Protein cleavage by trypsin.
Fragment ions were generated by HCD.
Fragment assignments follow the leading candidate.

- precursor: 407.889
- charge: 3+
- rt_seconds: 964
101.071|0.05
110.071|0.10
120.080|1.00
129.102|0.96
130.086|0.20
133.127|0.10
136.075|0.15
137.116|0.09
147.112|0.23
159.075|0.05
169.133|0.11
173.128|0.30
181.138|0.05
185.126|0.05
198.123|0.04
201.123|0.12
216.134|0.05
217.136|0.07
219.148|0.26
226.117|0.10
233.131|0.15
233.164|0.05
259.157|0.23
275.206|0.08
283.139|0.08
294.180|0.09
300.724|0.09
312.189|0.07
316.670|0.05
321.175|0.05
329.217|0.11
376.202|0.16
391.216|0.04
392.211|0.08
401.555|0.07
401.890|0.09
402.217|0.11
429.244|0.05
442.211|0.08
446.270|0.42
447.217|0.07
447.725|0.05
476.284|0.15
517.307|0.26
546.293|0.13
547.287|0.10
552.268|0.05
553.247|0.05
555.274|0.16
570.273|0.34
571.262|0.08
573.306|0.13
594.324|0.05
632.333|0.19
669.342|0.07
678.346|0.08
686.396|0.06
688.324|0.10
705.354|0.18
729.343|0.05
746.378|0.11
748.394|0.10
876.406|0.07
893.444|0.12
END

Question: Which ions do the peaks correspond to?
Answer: 120.080 (F immonium), 129.102 (y1-H2O), 446.270 (y4), 173.128 (int SL-CO), 517.307 (y5), 259.157 (y5^2), 147.112 (y1), 130.086 (y1-NH3), 632.333 (y6), 705.354 (b6), 476.284 (b4), 573.306 (b5-NH3), 201.123 (int SL), 893.444 (y8), 329.217 (b3), 402.217 (p-NH3^3), 746.378 (y7), 547.287 (y10^2), 688.324 (b6-NH3), 275.206 (y2), 312.189 (b3-NH3), 316.670 (y6^2), 429.244 (y4-NH3), 216.134 (b2), 729.343 (y7-NH3), 198.123 (b2-H2O)

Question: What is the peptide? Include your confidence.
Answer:
  KSLFNDAGNKK (99%)

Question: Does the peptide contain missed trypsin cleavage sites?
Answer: The sequence shows 2: after K1 and K10.

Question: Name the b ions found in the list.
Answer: b2, b3, b4 and b6.